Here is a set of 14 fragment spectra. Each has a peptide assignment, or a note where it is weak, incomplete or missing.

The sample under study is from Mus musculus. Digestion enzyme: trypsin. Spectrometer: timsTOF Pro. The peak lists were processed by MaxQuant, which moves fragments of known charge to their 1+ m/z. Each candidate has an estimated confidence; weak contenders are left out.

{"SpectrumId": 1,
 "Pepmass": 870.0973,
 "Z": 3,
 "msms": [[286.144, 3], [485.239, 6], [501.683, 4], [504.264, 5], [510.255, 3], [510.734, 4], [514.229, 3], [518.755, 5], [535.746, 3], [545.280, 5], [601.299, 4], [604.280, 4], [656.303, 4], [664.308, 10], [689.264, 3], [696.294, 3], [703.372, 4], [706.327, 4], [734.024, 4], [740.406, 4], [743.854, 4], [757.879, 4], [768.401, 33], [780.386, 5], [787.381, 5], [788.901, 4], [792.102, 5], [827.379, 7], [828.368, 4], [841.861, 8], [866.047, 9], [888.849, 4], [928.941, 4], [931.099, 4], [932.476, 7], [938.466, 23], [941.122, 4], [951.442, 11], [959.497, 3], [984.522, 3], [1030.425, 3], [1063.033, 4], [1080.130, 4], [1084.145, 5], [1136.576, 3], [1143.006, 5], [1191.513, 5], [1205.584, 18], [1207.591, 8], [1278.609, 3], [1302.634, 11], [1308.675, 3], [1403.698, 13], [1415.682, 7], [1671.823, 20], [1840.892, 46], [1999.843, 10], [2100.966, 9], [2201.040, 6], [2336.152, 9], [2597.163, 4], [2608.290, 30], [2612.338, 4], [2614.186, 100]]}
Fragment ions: 485.239 is b5, 664.308 is y6, 768.401 is b8, 787.381 is y15^2+, 827.379 is y7, 938.466 is b10, 1136.576 is y10, 1205.584 is b13, 1302.634 is b14, 1403.698 is y13, 1415.682 is b15, 1840.892 is y18, 2201.040 is b23-NH3
Plausible peptides:
* DGVGRP[Oxidation]GLP[Oxidation]GPP[Oxidation]GPP[Oxidation]GPVIYVSSEDK | less likely

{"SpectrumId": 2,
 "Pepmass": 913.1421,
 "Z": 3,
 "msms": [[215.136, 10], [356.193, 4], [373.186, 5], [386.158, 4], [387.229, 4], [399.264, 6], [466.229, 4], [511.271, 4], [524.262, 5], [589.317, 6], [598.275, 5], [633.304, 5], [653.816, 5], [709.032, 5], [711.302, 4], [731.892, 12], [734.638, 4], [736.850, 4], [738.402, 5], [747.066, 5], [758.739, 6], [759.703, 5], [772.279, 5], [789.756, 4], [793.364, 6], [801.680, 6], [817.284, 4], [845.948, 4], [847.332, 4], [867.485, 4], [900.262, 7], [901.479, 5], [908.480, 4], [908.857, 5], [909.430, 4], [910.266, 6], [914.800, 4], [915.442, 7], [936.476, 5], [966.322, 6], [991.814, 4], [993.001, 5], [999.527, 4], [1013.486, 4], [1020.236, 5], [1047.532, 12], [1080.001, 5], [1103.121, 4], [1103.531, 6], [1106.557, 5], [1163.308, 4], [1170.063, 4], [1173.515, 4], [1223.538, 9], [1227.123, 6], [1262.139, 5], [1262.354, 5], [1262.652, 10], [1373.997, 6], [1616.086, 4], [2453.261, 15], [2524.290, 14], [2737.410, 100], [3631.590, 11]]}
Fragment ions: 215.136 is y2, 399.264 is b4, 524.262 is y9^2+, 731.892 is b14^2+, 845.948 is b16^2+, 867.485 is b8, 1047.532 is y9, 1170.063 is y21^2+, 1262.139 is b23^2+, 2737.410 is precursor
Plausible peptides:
* SVVLMSHLGRPDGIPMPDKYSLEPV | about even

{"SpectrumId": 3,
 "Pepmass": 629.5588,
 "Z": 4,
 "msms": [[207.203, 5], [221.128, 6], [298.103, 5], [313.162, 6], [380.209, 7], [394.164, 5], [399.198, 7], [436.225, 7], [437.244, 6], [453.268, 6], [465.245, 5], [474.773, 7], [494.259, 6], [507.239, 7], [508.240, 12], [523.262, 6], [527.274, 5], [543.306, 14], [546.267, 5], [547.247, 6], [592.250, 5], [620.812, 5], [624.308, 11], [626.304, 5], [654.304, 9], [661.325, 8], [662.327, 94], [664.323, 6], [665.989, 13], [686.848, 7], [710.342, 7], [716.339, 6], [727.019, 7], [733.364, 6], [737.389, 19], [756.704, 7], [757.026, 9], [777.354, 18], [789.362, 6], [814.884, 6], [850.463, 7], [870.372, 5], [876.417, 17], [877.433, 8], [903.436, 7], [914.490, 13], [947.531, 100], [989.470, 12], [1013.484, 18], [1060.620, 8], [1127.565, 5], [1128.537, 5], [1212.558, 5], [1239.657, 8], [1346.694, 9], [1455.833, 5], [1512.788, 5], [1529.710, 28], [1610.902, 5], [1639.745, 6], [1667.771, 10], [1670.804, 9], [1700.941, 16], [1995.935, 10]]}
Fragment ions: 221.128 is a2, 436.225 is y3, 465.245 is int LHVD, 507.239 is y8^2+, 662.327 is y5, 665.989 is y16^3+, 777.354 is y6, 876.417 is y7, 989.470 is y16-H2O^2+, 1013.484 is y8, 1529.710 is y12, 1995.935 is y16
Plausible peptides:
* TFASLSELHC[Carbamidomethyl]DKLHVDPENFR | highly likely
Precursor error: +3.9 ppm
Bond coverage: 7 of 20

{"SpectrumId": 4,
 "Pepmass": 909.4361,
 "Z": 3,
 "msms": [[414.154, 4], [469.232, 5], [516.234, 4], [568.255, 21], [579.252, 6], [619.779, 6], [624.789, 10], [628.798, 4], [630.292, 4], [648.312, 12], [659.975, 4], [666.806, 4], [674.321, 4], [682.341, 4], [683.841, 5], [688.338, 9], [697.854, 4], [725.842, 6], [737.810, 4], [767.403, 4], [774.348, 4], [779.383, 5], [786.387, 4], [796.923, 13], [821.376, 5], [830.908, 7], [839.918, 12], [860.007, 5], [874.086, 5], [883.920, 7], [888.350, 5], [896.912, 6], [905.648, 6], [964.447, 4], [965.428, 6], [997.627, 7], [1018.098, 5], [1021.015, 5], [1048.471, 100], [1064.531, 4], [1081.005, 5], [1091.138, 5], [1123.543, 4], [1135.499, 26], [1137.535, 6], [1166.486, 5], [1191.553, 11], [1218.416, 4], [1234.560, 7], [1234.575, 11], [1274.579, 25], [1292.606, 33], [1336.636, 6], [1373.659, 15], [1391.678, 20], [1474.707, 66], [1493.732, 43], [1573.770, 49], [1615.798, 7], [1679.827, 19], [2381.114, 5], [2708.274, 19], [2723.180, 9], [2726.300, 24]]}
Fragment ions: 516.234 is y11-NH3^2+, 568.255 is y12^2+, 579.252 is y6, 674.321 is y7-H2O, 779.383 is y8, 830.908 is b16-H2O^2+, 839.918 is b16^2+, 1048.471 is y11, 1135.499 is y12, 1191.553 is b11, 1234.575 is y13, 1274.579 is b12-H2O, 1292.606 is b12, 1373.659 is b13-H2O, 1391.678 is b13, 1474.707 is b14-H2O, 1573.770 is b15-H2O, 2726.300 is precursor
Plausible peptides:
* TNHIGHTGYLN[Ammonia-loss]TVTVSPDGSLC[Carbamidomethyl]ASGGK | less likely
* TN[Ammonia-loss]HIGHTGYLNTVTVSPDGSLC[Carbamidomethyl]ASGGK | less likely
These differ only in where the modification sits.

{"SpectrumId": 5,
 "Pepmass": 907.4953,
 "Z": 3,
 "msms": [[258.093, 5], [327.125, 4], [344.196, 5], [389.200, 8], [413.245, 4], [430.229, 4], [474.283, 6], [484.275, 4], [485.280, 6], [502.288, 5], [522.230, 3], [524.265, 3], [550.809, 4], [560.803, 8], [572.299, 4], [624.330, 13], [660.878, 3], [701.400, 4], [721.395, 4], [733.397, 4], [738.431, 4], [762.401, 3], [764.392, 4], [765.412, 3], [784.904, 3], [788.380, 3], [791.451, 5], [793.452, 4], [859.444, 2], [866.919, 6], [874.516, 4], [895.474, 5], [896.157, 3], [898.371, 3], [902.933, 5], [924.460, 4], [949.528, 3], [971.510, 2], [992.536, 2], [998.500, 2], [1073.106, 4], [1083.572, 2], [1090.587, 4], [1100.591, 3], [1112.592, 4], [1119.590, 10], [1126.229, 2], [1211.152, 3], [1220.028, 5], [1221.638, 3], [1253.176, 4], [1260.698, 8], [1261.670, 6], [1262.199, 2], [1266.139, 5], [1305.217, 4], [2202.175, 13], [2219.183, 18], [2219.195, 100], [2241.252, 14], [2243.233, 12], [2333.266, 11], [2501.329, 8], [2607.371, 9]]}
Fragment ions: 389.200 is b4, 484.275 is b5-H2O, 502.288 is b5, 624.330 is y11^2+, 765.412 is y6, 784.904 is y14^2+, 1119.590 is y10, 1260.698 is y23^2+, 2202.175 is y20-NH3, 2219.195 is y20, 2607.371 is y24
Plausible peptides:
* ISTSLPVLDLIDAIQPGSINYDLLK and a sodium ion in place of a proton (+21.982 Da), position not fixed by the fragments | about even

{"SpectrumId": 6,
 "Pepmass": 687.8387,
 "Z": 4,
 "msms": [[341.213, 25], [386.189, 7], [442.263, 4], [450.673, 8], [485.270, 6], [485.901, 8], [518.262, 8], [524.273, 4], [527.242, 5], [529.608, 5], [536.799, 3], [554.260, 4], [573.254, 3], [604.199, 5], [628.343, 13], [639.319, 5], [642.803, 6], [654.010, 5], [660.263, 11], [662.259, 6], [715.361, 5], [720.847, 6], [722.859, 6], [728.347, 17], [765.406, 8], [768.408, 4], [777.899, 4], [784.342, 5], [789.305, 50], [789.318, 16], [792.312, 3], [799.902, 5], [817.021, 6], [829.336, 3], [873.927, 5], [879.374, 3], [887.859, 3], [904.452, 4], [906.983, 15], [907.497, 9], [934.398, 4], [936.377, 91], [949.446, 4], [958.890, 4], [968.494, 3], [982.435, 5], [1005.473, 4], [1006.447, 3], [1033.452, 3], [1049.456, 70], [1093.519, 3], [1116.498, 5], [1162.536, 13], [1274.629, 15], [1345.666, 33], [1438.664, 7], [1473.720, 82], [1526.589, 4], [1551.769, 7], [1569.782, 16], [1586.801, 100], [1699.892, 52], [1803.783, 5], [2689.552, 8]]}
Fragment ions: 341.213 is y3, 442.263 is y4, 529.608 is y14^3+, 628.343 is y5, 654.010 is y17^3+, 660.263 is b6, 728.347 is y13-H2O^2+, 765.406 is y6, 789.305 is b7, 906.983 is y16^2+, 936.377 is b8, 1049.456 is b9, 1162.536 is b10, 1274.629 is y11, 1345.666 is y12, 1473.720 is y13, 1569.782 is y14-NH3, 1586.801 is y14, 1699.892 is y15
Plausible peptides:
* M[Oxidation]DNST[Dehydrated]IEFLLLQASDGIHHWTPPK | less likely
* M[Oxidation]DNS[Dehydrated]TIEFLLLQASDGIHHWTPPK | less likely
* M[Oxidation]DNSTIE[Dehydrated]FLLLQASDGIHHWTPPK | less likely
* M[Oxidation]D[Dehydrated]NSTIEFLLLQASDGIHHWTPPK | less likely
These differ only in where the modification sits.

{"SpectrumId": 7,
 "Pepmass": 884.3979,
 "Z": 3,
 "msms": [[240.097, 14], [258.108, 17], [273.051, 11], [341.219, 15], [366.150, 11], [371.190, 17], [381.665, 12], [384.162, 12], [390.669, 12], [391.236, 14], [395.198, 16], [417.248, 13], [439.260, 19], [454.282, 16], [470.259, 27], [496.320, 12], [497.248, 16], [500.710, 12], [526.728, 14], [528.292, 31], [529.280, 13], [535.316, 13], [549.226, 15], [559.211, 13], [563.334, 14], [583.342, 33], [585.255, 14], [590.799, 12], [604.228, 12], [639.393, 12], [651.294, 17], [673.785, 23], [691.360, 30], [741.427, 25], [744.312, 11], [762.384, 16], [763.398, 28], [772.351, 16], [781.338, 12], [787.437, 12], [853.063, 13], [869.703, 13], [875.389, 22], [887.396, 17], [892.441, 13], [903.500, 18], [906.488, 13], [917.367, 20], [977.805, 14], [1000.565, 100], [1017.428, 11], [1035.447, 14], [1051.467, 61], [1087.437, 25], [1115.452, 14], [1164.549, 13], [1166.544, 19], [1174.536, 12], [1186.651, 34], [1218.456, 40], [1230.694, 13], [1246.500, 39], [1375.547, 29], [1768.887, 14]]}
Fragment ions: 381.665 is b7-H2O^2+, 390.669 is b7^2+, 391.236 is y3, 500.710 is b9^2+, 528.292 is y4, 549.226 is b10-H2O^2+, 651.294 is b6, 691.360 is y5, 744.312 is b13^2+, 762.384 is y6, 1051.467 is y8, 1115.452 is b10, 1164.549 is y9, 1246.500 is b11
Plausible peptides:
* M[Oxidation]VHN[Ammonia-loss]GIEYGDMQLIC[Carbamidomethyl]EAYHLMK | more likely than not

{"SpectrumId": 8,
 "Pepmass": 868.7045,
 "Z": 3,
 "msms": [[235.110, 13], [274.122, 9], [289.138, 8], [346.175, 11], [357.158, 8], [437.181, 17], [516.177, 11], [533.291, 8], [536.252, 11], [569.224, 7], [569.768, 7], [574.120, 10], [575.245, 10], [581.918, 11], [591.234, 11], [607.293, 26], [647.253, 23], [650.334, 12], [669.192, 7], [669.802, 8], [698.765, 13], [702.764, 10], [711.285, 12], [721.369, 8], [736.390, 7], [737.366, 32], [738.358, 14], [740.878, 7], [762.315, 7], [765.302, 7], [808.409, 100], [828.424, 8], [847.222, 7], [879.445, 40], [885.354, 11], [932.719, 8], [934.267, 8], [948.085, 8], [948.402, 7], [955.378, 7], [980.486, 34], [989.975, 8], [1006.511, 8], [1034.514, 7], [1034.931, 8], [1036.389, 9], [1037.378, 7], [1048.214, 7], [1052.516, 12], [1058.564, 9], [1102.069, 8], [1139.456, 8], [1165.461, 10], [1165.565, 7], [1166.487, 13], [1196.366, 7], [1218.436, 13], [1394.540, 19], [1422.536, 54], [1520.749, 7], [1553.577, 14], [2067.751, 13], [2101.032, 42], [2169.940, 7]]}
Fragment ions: 274.122 is b2, 437.181 is b3, 536.252 is b4, 607.293 is b5, 650.334 is y6, 737.366 is y7, 808.409 is y8, 879.445 is y9, 885.354 is y16^2+, 980.486 is y10, 1034.514 is y11-NH3, 1034.931 is y19^2+, 1553.577 is b12
Plausible peptides:
* LC[Carbamidomethyl]YVALDFEQEM[Oxidation]ATAASSSSLEK, carrying a calcium ion in place of two protons (+37.947 Da) at an undetermined site | highly likely

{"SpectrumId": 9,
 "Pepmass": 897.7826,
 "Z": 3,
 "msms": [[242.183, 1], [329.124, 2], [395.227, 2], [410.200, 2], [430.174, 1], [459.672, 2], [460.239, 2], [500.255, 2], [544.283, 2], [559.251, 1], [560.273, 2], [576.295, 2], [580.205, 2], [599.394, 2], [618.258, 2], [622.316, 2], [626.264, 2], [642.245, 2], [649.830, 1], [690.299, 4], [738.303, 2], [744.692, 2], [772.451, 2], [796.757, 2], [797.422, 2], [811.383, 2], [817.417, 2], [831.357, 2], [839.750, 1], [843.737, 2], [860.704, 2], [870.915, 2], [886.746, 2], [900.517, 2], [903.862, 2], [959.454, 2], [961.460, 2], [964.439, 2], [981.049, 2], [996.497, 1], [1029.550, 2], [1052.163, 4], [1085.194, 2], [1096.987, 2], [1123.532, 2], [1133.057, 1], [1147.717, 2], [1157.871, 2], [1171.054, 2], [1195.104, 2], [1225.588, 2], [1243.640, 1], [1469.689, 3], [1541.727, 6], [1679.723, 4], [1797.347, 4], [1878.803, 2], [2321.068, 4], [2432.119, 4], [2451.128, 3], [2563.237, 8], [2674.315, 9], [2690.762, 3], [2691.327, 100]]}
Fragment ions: 242.183 is b2, 772.451 is y7, 831.357 is b15-NH3^2+, 900.517 is y8, 1123.532 is y20-H2O^2+, 1225.588 is y22^2+, 1541.727 is b14, 2321.068 is y21, 2432.119 is b22, 2563.237 is y23, 2691.327 is precursor
Plausible peptides:
* KLEGDASDFHEQIADLQAQIAELK plus a sodium ion in place of a proton (+21.982 Da), site not determined | about even

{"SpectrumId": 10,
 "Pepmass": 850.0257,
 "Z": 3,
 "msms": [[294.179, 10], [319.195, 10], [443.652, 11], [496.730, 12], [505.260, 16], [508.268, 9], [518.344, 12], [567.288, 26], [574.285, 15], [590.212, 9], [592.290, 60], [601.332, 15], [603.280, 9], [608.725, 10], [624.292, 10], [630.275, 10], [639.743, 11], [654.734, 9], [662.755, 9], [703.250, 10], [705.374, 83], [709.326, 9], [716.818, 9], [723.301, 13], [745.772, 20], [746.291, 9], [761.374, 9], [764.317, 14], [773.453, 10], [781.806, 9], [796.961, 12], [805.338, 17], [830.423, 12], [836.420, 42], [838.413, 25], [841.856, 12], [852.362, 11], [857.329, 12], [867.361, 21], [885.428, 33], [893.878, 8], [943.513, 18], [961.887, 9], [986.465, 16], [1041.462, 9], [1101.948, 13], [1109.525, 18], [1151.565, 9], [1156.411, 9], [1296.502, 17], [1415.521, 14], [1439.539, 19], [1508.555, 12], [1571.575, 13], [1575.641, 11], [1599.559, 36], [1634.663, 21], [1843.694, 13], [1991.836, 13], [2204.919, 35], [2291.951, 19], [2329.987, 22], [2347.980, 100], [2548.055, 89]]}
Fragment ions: 319.195 is y3, 505.260 is y5, 574.285 is y6-H2O, 592.290 is y6, 630.275 is b7, 639.743 is y11^2+, 705.374 is y7, 867.361 is y16^2+, 893.878 is y17-H2O^2+, 1634.663 is y15, 1843.694 is b18, 2329.987 is y23-H2O, 2347.980 is y23, 2548.055 is precursor
Plausible peptides:
* AEGSDVANAVLDGADC[Carbamidomethyl]IM[Oxidation]LSGETAK, carrying a calcium ion in place of two protons (+37.947 Da) at an undetermined site | about even

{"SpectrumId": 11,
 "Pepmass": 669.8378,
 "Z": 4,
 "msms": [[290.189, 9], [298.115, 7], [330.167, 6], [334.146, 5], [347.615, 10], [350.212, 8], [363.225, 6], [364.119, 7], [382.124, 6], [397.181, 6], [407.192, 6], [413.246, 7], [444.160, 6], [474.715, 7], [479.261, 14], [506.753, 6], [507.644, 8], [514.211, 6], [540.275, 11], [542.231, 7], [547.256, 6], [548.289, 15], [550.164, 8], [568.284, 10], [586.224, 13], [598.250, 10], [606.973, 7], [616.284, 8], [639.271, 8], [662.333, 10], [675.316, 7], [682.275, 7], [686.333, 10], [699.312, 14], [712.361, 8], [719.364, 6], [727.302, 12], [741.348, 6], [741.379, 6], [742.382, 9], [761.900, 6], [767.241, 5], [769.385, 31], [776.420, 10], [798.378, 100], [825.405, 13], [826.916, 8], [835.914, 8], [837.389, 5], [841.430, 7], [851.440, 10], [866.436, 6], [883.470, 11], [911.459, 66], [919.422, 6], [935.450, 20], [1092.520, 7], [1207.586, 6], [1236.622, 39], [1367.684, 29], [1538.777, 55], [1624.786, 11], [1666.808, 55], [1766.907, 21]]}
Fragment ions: 350.212 is b3, 479.261 is b4, 568.284 is y10^2+, 675.316 is y12-H2O^2+, 712.361 is b13-NH3^2+, 741.348 is b6, 769.385 is y14^2+, 798.378 is b7, 825.405 is y15-NH3^2+, 883.470 is a8, 911.459 is b8, 935.450 is y8, 1236.622 is y11, 1367.684 is y12, 1624.786 is b15-H2O, 1666.808 is y15
Plausible peptides:
* VIHEN[Deamidated]FGIVEGLMTTVHSYTATQK | highly likely
Precursor error: -1.6 ppm
Bond coverage: 11 of 23

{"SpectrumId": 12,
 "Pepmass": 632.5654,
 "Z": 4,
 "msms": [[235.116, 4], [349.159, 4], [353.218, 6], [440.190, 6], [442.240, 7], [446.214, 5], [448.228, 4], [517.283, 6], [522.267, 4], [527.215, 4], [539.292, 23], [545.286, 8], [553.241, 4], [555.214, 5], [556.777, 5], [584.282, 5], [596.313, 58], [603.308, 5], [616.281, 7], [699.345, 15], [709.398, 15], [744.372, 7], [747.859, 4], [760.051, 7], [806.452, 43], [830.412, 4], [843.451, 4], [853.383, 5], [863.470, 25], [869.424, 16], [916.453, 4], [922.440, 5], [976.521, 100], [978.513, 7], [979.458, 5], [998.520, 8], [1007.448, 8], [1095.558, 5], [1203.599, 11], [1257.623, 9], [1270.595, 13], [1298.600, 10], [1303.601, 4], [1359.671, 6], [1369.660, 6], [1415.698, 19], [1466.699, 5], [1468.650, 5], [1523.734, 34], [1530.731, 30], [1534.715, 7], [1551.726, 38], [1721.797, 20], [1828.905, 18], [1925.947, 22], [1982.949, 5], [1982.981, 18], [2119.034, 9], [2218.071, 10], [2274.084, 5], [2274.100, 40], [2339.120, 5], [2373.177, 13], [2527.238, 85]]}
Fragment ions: 349.159 is int GPHG, 442.240 is y4, 522.267 is y5-NH3, 539.292 is y5, 545.286 is b6, 556.777 is b12^2+, 596.313 is y6, 709.398 is y7, 806.452 is y8, 863.470 is y9, 869.424 is b10, 976.521 is y10, 1257.623 is y13, 1415.698 is y15, 1523.734 is a17, 1530.731 is y16, 1534.715 is b17-NH3, 1551.726 is b17, 1721.797 is b19, 1828.905 is y19, 1925.947 is y20, 1982.981 is y21, 2274.100 is y24, 2373.177 is y25, 2527.238 is precursor
Plausible peptides:
* GPVGPHGPP[Oxidation]GKDGTSGHP[Oxidation]GPIGPP[Oxidation]GPR | more likely than not

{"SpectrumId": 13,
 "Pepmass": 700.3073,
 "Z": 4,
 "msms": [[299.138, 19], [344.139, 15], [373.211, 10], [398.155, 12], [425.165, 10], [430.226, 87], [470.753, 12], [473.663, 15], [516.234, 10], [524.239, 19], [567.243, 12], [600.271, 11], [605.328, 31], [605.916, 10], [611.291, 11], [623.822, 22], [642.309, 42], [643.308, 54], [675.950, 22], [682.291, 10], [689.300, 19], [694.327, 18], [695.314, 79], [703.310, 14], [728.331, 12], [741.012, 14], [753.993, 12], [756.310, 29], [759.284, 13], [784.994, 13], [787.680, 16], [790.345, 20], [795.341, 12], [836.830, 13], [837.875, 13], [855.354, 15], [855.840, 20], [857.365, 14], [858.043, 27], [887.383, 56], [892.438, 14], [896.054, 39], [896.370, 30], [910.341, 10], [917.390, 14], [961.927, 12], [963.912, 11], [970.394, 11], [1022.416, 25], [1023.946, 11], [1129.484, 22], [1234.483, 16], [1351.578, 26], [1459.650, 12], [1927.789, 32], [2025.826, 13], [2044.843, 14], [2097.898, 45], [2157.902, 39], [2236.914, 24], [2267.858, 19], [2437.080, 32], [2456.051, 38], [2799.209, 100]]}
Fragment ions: 344.139 is b3, 425.165 is int PDPD, 430.226 is y4, 524.239 is b5-H2O, 623.822 is y11^2+, 642.309 is y6, 790.345 is b20^3+, 857.365 is y22^3+, 892.438 is y8, 963.912 is y16^2+, 1022.416 is b17^2+, 2025.826 is b17-H2O, 2236.914 is b19-NH3, 2437.080 is y21-H2O
Plausible peptides:
* IDDPTDSKPEDWDKPEHIPDPDAK and a calcium ion in place of two protons (+37.947 Da), position not fixed by the fragments | about even

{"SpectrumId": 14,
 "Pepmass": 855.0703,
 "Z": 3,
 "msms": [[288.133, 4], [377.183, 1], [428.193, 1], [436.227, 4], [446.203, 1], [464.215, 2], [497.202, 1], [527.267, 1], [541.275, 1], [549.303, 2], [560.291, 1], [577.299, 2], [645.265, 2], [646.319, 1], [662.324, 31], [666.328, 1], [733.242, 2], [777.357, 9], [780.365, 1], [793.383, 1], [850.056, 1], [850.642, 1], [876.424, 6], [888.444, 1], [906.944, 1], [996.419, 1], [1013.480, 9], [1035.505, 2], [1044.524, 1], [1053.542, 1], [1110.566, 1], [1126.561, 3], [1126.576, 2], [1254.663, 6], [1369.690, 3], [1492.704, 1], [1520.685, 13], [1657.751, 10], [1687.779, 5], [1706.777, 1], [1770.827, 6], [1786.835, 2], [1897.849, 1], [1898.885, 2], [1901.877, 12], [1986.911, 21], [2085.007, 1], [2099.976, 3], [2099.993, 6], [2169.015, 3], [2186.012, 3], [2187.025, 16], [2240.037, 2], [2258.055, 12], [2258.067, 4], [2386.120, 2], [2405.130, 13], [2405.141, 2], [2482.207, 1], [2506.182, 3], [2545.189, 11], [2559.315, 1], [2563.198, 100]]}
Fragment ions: 288.133 is b3-H2O, 377.183 is b4, 436.227 is y3, 446.203 is b5-H2O, 464.215 is b5, 549.303 is a6, 577.299 is b6, 646.319 is b7-H2O, 662.324 is y5, 777.357 is y6, 793.383 is b8, 876.424 is y7, 888.444 is b9-H2O, 1013.480 is y8, 1126.561 is y9, 1254.663 is y10, 1369.690 is y11, 1520.685 is y12, 1657.751 is y13, 1687.779 is b15, 1770.827 is y14, 1786.835 is b16, 1901.877 is b17, 1986.911 is y16, 2099.976 is y17, 2169.015 is y18-H2O, 2187.025 is y18, 2240.037 is y19-H2O, 2258.055 is y19, 2405.130 is y20, 2506.182 is y21, 2563.198 is precursor
Plausible peptides:
* GTFASLSELHC[Trioxidation]DKLHVDPENFR | highly likely
Precursor error: +3.2 ppm
Bond coverage: 17 of 21